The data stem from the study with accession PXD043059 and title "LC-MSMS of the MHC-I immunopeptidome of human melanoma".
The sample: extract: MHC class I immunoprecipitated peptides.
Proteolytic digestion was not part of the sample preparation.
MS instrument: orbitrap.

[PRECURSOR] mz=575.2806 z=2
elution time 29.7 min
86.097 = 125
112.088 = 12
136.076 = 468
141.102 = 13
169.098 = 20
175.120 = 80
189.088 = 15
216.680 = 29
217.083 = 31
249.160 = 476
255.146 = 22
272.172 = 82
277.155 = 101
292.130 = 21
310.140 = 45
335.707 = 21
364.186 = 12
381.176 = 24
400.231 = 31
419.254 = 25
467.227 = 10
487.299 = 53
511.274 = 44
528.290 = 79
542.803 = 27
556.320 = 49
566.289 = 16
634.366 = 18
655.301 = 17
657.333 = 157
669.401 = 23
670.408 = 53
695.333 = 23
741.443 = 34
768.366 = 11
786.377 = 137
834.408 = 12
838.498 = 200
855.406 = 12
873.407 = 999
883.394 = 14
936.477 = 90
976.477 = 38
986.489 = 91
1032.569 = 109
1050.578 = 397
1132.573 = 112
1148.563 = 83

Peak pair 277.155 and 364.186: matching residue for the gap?
The residue mass of serine (S) is 87.032, which matches the gap of 87.031.

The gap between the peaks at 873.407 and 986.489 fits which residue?
For a gap of 113.082, the match is leucine or isoleucine (L/I), with residue mass 113.084.

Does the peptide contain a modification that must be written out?
No, none to report.

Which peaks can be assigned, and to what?
175.120 y1 +R
272.172 y2 +P
400.231 y3 +Q
528.290 y4 +Q
657.333 y5 +E
786.377 y6 +E
873.407 y7 +S
986.489 y8 +L
277.155 b2 +YL
364.186 b3 +S
255.146 y2-NH3
768.366 y6-H2O
249.160 a2
189.088 int(SE-CO)
217.083 int(SE)
86.097 imm L/I
112.088 imm R-NH3
136.076 imm Y

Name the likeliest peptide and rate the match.
YLSEEQQPR
Assignment confidence: secure

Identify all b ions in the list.
b2 and b3.

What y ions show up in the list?
y1, y2, y3, y4, y5, y6, y7 and y8.

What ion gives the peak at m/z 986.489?
m/z 986.489 is assigned as y8, that is, the last 8 residues (LSEEQQPR), charge 1+.

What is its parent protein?
Protein prune homolog 2 (PRUNE2, Q8WUY3), residues 282 to 290.